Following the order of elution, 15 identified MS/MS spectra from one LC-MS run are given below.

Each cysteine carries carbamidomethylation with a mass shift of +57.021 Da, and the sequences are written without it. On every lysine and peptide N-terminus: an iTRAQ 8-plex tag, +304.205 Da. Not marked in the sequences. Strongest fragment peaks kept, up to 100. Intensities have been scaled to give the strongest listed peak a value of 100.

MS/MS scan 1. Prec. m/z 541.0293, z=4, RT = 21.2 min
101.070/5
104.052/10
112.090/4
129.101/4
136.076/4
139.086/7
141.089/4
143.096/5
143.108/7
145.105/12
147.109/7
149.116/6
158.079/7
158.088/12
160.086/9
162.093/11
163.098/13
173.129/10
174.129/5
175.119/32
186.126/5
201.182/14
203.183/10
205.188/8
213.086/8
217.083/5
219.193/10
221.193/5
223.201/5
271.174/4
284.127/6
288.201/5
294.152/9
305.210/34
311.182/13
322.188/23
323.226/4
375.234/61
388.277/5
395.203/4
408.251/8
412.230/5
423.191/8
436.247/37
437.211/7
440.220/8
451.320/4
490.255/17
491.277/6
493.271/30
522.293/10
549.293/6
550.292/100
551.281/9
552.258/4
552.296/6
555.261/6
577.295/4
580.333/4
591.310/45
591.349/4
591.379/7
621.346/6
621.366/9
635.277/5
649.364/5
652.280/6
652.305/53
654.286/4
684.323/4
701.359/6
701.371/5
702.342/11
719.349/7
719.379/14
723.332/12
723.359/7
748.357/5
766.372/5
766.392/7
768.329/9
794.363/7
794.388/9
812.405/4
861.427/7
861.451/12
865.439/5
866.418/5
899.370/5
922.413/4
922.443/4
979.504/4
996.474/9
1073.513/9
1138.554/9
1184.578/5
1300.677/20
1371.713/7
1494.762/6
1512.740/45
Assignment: MGGVPGREPDAAQTDSLR
Confidence: 0.99
Alternative assignments: none
Fragment annotation:
Q immonium	101.070
M immonium	104.052
y1	175.119
internal PD	213.086
internal TD	217.083
y2-NH3	271.174
y2	288.201
tag ion	305.210
internal PGR	311.182
y3	375.234
a1	408.251
b1	436.247
y4	490.255
b2	493.271
a3	522.293
b3	550.292
y5	591.310
a4	621.366
b4	649.364
internal PGREPD	652.305
y6-H2O	701.359
y6-NH3	702.342
y6	719.379
y14-NH3++	748.357
y8	861.451
y10	1073.513
y11-H2O	1184.578
b10	1300.677
b11	1371.713
y14	1512.740

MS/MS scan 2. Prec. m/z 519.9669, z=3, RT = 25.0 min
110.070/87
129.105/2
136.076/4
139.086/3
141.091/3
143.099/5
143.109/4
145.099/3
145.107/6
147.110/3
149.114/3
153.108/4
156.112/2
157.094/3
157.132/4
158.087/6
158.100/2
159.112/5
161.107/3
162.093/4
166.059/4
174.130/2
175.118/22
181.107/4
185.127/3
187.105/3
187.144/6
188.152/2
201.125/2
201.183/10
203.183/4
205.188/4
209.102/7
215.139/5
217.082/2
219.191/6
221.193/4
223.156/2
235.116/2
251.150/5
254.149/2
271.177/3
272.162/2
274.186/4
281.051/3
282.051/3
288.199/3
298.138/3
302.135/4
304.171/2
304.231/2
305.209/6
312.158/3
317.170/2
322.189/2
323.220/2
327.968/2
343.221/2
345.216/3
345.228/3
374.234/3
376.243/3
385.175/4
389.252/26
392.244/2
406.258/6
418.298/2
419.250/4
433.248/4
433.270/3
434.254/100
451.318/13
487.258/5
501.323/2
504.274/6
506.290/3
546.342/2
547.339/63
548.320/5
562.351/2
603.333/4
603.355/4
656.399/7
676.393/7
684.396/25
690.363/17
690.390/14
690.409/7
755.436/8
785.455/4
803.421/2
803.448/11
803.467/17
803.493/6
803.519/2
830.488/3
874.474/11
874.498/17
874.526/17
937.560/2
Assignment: EIHALSVDTIR
Confidence: 0.99
Alternative assignments: none
Fragment annotation:
H immonium	110.070
internal AL-CO	157.132
y1	175.118
internal HA-CO	181.107
internal AL	185.127
internal TI-CO	187.144
internal LS	201.125
internal HA	209.102
internal TI	215.139
internal DT	217.082
internal IH-CO	223.156
internal IH	251.150
internal ALS-H2O	254.149
y2-NH3	271.177
internal ALS	272.162
y2	288.199
internal SVD	302.135
internal IHA	322.189
y3	389.252
a1	406.258
b1	434.254
y4-NH3	487.258
y4	504.274
y9++	506.290
b2	547.339
y5	603.355
a3	656.399
b3	684.396
y6	690.390
b4	755.436
y7-H2O	785.455
y7	803.467
y8	874.498

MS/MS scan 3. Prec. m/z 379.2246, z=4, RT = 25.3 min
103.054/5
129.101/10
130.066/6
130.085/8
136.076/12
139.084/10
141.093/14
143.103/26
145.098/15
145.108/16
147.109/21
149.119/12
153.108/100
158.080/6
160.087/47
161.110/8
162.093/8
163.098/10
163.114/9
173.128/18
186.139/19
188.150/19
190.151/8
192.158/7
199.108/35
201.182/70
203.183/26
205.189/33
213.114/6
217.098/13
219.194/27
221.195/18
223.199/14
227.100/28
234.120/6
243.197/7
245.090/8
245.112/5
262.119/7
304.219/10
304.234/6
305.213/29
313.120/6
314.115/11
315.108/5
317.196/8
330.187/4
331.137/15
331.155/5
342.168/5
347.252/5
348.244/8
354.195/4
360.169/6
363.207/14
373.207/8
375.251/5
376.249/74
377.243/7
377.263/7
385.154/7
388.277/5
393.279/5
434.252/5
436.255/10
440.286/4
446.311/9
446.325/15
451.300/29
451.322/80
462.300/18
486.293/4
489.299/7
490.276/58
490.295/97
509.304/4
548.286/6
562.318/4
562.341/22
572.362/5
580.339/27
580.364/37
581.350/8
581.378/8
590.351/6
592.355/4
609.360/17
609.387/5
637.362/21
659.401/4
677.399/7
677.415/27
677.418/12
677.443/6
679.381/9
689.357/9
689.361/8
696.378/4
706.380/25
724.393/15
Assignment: ANFSLPEK
Confidence: 0.99
Alternative assignments: none
Fragment annotation:
tag ion	305.213
b1	376.249
y1	451.322
a2	462.300
b2	490.295
y2-H2O	562.341
y2	580.364
a3	609.360
b3	637.362
y3-H2O	659.401
y3	677.415
b4-H2O	706.380
b4	724.393

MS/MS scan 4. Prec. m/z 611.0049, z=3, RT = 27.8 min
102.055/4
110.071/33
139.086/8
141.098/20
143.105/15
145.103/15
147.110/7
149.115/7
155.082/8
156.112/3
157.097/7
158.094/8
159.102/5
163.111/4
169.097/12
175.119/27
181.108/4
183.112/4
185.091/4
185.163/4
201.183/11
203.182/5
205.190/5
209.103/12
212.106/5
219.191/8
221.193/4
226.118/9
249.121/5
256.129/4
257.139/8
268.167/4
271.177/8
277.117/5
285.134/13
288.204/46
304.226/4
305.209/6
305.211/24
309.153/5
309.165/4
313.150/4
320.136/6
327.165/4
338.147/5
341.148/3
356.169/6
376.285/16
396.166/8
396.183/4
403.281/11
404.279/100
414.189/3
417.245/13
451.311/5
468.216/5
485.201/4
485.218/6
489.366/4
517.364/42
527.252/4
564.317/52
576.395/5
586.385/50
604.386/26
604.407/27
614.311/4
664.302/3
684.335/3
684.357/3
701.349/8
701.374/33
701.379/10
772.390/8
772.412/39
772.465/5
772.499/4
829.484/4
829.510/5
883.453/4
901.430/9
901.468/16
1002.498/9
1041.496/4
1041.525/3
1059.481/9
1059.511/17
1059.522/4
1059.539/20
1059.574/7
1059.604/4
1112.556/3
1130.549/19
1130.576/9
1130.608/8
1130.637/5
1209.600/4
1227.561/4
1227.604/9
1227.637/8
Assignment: VLSPAGTEAHFELR
Confidence: 0.99
Alternative assignments: none
Fragment annotation:
E immonium	102.055
H immonium	110.071
internal SP-CO	157.097
y1-NH3	158.094
internal PA	169.097
y1	175.119
internal AH-CO	181.108
internal SP	185.091
internal AH	209.103
internal PAG	226.118
internal SPA	256.129
internal HF-CO	257.139
y2-NH3	271.177
internal FE	277.117
internal HF	285.134
y2	288.204
tag ion	305.211
internal SPAG	313.150
internal EAH-H2O	320.136
internal PAGT	327.165
internal EAH	338.147
a1	376.285
b1	404.279
y3	417.245
internal EAHF	485.218
a2	489.366
b2	517.364
y4	564.317
a3	576.395
b3-H2O	586.385
b3	604.407
y11++	614.311
y5-NH3	684.357
y5	701.374
y6	772.412
b5	772.499
b6	829.510
y7-H2O	883.453
y7	901.468
y8	1002.498
y9-H2O	1041.525
y9	1059.522
b8	1059.604
y10-H2O	1112.556
y10	1130.549
b9	1130.637
y11-H2O	1209.600
y11	1227.604

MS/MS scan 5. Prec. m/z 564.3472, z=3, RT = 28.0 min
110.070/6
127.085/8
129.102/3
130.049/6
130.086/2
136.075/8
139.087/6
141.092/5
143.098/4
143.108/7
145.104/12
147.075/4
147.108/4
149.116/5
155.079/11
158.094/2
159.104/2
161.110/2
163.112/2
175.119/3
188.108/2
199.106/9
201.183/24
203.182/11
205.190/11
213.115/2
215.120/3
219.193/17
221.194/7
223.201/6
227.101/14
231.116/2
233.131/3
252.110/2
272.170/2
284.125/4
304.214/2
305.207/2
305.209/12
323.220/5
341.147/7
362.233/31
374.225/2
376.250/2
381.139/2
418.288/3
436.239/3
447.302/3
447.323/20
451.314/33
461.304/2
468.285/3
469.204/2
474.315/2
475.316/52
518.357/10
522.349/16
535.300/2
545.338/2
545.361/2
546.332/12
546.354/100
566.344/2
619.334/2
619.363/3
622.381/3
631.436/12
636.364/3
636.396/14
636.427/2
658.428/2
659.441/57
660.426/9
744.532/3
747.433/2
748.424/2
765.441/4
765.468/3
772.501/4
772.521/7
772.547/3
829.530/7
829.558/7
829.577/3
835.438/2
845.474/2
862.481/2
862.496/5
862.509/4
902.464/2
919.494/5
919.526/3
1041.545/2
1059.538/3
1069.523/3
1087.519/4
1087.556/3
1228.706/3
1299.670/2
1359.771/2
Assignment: GLALLGPENAK
Confidence: 0.99
Alternative assignments: none
Fragment annotation:
internal GP-CO	127.085
internal GP	155.079
internal PE-CO	199.106
internal PE	227.101
internal GPE	284.125
tag ion	305.209
internal PEN	341.147
b1	362.233
y4-H2O++	374.225
a2	447.323
y1	451.314
b2	475.316
a3	518.357
y2	522.349
b3	546.354
y3-NH3	619.363
y3	636.396
b4	659.441
y4-H2O	747.433
y4-NH3	748.424
y4	765.441
b5	772.521
b6	829.558
y5-NH3	845.474
y5	862.496
y6	919.526

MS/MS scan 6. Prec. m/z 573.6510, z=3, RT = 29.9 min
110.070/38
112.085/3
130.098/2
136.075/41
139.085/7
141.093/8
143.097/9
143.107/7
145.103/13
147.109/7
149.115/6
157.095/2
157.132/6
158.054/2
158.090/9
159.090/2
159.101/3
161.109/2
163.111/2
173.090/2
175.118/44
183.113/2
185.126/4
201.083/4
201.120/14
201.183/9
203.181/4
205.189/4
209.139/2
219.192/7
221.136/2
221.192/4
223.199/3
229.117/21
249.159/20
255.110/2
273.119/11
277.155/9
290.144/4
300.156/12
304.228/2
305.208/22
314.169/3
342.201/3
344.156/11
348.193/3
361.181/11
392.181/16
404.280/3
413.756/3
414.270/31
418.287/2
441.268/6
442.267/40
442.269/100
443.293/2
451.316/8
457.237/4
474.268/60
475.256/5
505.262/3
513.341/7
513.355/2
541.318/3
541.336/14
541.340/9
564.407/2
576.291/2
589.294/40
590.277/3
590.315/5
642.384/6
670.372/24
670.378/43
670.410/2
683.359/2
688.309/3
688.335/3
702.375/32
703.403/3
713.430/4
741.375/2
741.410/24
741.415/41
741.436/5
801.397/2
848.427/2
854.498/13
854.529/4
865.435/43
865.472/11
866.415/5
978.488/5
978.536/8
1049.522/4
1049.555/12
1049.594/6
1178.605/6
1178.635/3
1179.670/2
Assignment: HVEAIYIDIADR
Confidence: 0.99
Alternative assignments: none
Fragment annotation:
H immonium	110.070
R-NH3 immonium	112.085
Y immonium	136.075
internal AI-CO	157.132
y1-NH3	158.090
y1	175.118
internal AI	185.126
internal VE-CO	201.120
internal VE	229.117
internal IY-CO	249.159
y2-NH3	273.119
internal IY	277.155
y2	290.144
internal VEA	300.156
tag ion	305.208
internal EAI	314.169
internal IDI	342.201
y3-NH3	344.156
y3	361.181
internal YID	392.181
a1	414.270
b1	442.269
y4-NH3	457.237
y4	474.268
internal IYID	505.262
a2	513.341
b2	541.340
y5	589.294
a3	642.384
b3	670.378
y6	702.375
b4	741.415
b5	854.498
y7	865.435
y9	1049.555
y10	1178.605

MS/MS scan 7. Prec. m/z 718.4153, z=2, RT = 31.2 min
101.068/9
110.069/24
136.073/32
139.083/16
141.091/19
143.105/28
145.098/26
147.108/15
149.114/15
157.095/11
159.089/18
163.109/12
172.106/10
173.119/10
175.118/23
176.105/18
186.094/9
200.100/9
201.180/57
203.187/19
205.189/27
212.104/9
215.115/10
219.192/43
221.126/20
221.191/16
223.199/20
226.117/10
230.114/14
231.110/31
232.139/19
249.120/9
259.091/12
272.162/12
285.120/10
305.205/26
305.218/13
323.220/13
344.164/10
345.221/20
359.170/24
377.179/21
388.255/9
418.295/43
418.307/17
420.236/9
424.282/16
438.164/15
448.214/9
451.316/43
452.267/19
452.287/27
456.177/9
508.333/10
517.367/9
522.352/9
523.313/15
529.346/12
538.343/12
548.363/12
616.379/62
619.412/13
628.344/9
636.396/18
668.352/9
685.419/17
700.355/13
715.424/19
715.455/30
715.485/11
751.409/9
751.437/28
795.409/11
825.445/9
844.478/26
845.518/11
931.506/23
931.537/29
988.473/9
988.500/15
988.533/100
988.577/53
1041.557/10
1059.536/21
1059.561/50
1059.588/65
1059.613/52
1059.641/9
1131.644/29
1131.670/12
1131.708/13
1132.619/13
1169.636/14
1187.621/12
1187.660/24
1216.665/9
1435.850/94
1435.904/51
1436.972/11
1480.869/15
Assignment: FALDFSK
Confidence: 0.90
Alternative assignments: none
Fragment annotation:
a1	424.282
y1	451.316
b1	452.287
b2	523.313
y2	538.343
b3	636.396
y3	685.419
b4	751.437

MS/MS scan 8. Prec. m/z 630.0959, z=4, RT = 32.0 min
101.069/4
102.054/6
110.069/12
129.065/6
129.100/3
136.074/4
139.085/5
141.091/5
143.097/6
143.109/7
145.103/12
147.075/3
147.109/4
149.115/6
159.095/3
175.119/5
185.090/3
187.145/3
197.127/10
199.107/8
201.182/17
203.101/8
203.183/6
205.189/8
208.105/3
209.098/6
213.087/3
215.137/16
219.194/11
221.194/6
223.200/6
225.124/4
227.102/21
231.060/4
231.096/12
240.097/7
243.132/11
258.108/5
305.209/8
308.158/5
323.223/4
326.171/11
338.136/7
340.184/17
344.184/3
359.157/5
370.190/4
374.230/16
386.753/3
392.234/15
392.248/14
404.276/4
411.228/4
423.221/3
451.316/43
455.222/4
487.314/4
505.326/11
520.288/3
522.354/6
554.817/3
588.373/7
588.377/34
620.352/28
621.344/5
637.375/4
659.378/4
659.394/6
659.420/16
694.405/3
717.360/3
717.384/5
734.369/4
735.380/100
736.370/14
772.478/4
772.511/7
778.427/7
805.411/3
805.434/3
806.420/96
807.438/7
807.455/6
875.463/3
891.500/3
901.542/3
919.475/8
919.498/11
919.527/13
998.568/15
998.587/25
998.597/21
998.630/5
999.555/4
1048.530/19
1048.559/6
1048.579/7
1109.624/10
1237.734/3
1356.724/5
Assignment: SLDDALELTEQPELAHK
Confidence: 0.99
Alternative assignments: none
Fragment annotation:
E immonium	102.054
H immonium	110.069
internal LT-CO	187.145
internal LT-H2O	197.127
internal PE-CO	199.107
internal TE-CO	203.101
internal TE-H2O	213.087
internal LT	215.137
internal LE-H2O	225.124
internal PE	227.102
internal DD	231.060
internal TE	231.096
internal EQ-H2O	240.097
internal LE	243.132
internal EQ	258.108
internal ELT-H2O	326.171
internal ELT	344.184
internal TEQ	359.157
y4++	386.753
b1	392.248
y1	451.316
b2-H2O	487.314
b2	505.326
y7-H2O++	554.817
y2	588.377
b3	620.352
y3	659.420
b4-H2O	717.384
b4	735.380
y4	772.511
a5	778.427
b5	806.420
y5	901.542
b6	919.498
y6	998.597
b7	1048.559
y7-NH3	1109.624
y9	1356.724

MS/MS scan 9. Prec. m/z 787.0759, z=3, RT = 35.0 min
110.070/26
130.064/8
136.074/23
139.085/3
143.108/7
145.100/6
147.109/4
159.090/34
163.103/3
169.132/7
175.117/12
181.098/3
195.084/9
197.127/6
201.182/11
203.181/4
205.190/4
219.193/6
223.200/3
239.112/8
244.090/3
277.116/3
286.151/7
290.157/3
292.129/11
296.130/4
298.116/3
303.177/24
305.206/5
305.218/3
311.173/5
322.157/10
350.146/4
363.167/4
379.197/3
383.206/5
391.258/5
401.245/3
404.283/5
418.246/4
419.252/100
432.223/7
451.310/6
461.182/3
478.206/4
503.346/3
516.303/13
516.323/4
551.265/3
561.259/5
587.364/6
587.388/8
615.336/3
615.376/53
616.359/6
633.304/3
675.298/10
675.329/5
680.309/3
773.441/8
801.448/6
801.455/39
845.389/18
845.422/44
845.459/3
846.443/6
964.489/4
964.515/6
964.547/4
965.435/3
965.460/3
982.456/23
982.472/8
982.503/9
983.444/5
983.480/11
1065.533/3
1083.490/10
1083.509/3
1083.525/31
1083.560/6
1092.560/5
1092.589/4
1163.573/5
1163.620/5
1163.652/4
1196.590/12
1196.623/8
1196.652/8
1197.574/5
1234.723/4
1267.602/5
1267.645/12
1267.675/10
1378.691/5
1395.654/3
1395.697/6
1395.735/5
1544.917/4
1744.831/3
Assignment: NPVWYQALTHGLNEEQR
Confidence: 0.99
Alternative assignments: none
Fragment annotation:
H immonium	110.070
Y immonium	136.074
W immonium	159.090
internal PV-CO	169.132
y1	175.117
internal PV	197.127
internal TH	239.112
internal NE	244.090
y2-NH3	286.151
internal YQ	292.129
y2	303.177
internal YQA	363.167
internal PVW	383.206
a1	391.258
b1	419.252
y3	432.223
internal WYQ	478.206
b2	516.303
y4	561.259
a3	587.388
b3	615.376
y5	675.298
b4	801.455
y7	845.422
b14++	964.489
b5	964.515
y8-NH3	965.435
y8	982.472
y9	1083.525
b6	1092.589
b7	1163.620
y10	1196.590
y11	1267.645
y12-NH3	1378.691
y12	1395.697
y14	1744.831

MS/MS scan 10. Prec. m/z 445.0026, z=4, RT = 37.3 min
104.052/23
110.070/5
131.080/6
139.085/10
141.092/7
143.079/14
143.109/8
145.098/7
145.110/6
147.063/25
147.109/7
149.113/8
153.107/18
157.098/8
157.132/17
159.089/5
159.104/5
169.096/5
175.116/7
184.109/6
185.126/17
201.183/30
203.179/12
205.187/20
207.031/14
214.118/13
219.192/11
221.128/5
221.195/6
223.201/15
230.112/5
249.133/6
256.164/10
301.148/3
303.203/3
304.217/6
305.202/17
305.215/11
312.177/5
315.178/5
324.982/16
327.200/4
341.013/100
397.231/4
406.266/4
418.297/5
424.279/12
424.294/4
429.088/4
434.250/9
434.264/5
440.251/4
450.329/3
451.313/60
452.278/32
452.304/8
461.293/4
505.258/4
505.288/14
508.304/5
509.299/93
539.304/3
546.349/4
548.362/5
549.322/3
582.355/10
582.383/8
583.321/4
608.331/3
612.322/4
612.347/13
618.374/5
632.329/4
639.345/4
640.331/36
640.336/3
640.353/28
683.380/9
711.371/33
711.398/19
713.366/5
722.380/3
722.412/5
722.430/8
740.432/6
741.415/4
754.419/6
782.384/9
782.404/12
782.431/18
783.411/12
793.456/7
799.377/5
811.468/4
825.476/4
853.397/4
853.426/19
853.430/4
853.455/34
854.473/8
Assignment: FGMAAALAGTMK
Confidence: 0.99
Alternative assignments: none
Fragment annotation:
M immonium	104.052
internal AAA	214.118
internal AGT	230.112
internal AAL	256.164
internal AAAL	327.200
y5-H2O++	397.231
a1	424.279
y1	451.313
b1	452.278
b2	509.299
y2	582.355
a3	612.347
b3	640.336
a4	683.380
b4	711.371
y4-H2O	722.412
y4	740.432
a5	754.419
b5	782.404
y5-H2O	793.456
y5	811.468
b6	853.455

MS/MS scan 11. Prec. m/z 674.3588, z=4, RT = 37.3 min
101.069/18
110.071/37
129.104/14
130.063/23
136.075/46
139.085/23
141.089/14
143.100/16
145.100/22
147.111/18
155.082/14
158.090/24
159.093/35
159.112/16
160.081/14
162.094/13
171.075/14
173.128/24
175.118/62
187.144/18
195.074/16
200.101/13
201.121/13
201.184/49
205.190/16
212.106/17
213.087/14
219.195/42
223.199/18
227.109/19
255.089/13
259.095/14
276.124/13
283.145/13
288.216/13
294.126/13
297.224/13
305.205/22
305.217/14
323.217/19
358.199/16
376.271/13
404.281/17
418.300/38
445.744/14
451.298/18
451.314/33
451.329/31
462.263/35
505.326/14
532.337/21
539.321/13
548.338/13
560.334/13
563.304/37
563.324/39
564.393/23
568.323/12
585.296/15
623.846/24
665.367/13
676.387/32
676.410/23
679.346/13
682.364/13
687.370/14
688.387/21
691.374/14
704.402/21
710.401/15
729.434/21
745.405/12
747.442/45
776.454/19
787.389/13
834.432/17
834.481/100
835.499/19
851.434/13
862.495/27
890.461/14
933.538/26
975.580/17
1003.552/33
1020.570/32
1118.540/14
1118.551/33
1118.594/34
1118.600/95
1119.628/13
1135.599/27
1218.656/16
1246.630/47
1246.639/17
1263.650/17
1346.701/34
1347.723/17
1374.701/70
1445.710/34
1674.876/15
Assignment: RENWLDQQAQTSVSALTSSLR
Confidence: 0.99
Alternative assignments: none
Fragment annotation:
y1-NH3	158.090
W immonium	159.093
y1	175.118
b4++	445.744
y4	462.263
y5	563.324
y6	676.410
b8-NH3++	679.346
b3-NH3	687.370
b3	704.402
y7-H2O	729.434
y7	747.442
y8	834.481
b4	890.461
y9	933.538
b5	1003.552
y10	1020.570
b6	1118.594
a7	1218.656
b7	1246.639
b8	1374.701
b11	1674.876

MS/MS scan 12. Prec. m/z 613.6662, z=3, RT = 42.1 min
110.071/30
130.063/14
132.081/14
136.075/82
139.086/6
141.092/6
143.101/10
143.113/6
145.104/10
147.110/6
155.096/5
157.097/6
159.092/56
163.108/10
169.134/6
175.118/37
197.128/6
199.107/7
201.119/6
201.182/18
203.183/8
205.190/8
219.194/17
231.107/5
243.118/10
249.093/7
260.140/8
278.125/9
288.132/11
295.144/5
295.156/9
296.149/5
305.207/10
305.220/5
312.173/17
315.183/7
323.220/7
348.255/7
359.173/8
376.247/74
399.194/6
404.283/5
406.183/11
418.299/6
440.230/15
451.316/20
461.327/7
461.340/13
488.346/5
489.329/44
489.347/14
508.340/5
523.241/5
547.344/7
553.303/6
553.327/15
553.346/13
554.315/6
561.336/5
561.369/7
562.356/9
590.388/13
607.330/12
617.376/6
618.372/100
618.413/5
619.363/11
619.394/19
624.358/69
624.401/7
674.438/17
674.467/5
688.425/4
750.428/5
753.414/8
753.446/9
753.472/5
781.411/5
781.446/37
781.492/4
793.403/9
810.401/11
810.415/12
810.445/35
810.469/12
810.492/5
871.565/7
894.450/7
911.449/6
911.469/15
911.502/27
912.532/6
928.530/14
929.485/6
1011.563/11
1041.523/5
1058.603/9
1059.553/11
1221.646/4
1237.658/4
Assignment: ALEYFTWALQHR
Confidence: 0.99
Alternative assignments: none
Fragment annotation:
H immonium	110.071
Y immonium	136.075
W immonium	159.092
y1	175.118
internal TW-CO	260.140
internal TW	288.132
y2-NH3	295.156
y2	312.173
a1	348.255
b1	376.247
y3	440.230
a2	461.340
b2	489.329
y4	553.327
a3	590.388
y5-NH3	607.330
b3	618.372
y5	624.358
b4	781.446
y6-NH3	793.403
y6	810.445
y7-NH3	894.450
y7	911.469
b6-H2O	1011.563
y8-NH3	1041.523

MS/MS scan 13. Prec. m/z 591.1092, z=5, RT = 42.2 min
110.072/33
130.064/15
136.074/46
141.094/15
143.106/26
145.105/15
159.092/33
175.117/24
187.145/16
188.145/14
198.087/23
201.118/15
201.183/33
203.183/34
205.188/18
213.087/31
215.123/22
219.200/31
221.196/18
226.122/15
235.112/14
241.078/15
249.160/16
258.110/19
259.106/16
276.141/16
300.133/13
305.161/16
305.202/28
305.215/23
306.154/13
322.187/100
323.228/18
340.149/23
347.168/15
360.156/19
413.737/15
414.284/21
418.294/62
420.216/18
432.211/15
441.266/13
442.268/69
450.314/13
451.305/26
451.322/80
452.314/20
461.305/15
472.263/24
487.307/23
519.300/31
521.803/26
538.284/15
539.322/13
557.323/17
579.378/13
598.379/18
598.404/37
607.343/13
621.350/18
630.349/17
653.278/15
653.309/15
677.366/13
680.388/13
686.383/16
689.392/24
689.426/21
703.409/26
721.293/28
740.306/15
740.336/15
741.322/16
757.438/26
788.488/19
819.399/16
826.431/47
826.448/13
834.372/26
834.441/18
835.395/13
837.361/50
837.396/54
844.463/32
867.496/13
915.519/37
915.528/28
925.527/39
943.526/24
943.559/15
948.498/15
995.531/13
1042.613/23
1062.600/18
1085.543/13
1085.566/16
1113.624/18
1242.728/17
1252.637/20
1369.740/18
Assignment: HPFASVVAQEVFQSGIIPSDTDFR
Confidence: 0.99
Alternative assignments: none
Fragment annotation:
H immonium	110.072
y1	175.117
y2-NH3	305.161
y2	322.187
b5-H2O++	413.737
a1	414.284
b1	442.268
b6++	472.263
b7++	521.803
b2	539.322
b8++	557.323
b9++	621.350
y5	653.278
b10-NH3++	677.366
b3	686.383
y6	740.306
b4	757.438
b5-H2O	826.448
y7	837.361
b5	844.463
a6	915.528
b6-H2O	925.527
b6	943.526
b7	1042.613
b8	1113.624

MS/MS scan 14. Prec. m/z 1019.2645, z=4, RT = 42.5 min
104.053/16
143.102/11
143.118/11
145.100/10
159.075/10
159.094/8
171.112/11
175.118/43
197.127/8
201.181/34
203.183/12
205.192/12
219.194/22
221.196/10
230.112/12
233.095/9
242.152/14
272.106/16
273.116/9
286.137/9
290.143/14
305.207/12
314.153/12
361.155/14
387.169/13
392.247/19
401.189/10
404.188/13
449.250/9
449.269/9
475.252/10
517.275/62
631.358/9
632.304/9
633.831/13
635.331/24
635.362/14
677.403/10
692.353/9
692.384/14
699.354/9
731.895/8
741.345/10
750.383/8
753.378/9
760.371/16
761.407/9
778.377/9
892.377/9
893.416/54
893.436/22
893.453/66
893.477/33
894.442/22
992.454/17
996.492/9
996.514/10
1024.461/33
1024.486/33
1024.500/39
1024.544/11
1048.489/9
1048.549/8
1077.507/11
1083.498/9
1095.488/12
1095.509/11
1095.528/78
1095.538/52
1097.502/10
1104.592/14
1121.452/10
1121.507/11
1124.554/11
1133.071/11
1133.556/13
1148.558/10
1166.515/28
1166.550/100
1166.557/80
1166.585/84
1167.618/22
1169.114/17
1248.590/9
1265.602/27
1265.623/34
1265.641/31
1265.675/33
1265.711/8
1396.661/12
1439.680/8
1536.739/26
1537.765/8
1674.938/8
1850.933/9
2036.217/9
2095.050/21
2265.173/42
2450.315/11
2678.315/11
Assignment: SGWGSGGMAAVMTGALAGIGGIQGEKETMQDLNDR
Confidence: 0.99
Alternative assignments: none
Fragment annotation:
M immonium	104.053
W immonium	159.094
y1	175.118
internal AAV	242.152
y2-NH3	273.116
y2	290.143
internal TMQ	361.155
y3-NH3	387.169
b1	392.247
y3	404.188
b2	449.269
y4	517.275
y5	632.304
b4	692.353
y6	760.371
b7	893.436
y23+++	893.453
b7 isotope	894.442
y8	992.454
a8	996.492
b8	1024.486
b9-H2O	1077.507
b9	1095.528
y17-H2O++	1095.538
y9	1121.507
y18-NH3++	1124.554
y18++	1133.071
b10-H2O	1148.558
b10	1166.557
b11	1265.623
b12	1396.661
b14-H2O	1536.739
y16	2095.050
y18	2265.173

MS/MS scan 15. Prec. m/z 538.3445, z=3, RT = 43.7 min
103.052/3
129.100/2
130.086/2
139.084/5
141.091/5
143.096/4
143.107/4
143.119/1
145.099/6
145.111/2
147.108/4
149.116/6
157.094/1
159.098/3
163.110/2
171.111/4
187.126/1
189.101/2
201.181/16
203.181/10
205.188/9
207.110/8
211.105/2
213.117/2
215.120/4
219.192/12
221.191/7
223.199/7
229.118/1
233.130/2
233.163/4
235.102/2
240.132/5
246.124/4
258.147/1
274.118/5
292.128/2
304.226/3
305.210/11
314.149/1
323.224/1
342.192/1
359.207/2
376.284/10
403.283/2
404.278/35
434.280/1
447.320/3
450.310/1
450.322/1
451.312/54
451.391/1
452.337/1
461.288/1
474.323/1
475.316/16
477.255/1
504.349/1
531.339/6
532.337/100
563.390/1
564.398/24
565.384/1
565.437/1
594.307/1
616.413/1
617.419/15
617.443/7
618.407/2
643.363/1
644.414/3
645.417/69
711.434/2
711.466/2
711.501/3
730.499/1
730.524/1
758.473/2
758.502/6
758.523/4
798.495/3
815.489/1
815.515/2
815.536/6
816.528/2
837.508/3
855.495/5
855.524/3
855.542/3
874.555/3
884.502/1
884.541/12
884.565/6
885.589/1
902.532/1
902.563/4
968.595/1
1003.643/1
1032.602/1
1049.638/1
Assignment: VAGIIGSFLK
Confidence: 0.99
Alternative assignments: none
Fragment annotation:
internal GI	171.111
internal GSF-H2O	274.118
internal GSF	292.128
tag ion	305.210
a1	376.284
b1	404.278
y1-NH3	434.280
a2	447.320
y1	451.312
b2	475.316
a3	504.349
b3	532.337
y2	564.398
b4	645.417
y3	711.466
b5	758.502
y4	798.495
b6	815.536
y5-H2O	837.508
y5	855.524
a7	874.555
b7-H2O	884.541
b7	902.563
y6	968.595
b8	1049.638

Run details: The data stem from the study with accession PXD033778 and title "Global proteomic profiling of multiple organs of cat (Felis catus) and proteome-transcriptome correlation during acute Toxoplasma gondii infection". This sample is of Felis catus origin. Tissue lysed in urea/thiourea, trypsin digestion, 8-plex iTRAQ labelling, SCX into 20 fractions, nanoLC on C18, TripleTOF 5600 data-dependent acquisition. The sample: time: 7 days post-infection. The peptides come from proteins digested with trypsin. Mass spectrometer used: TripleTOF 5600.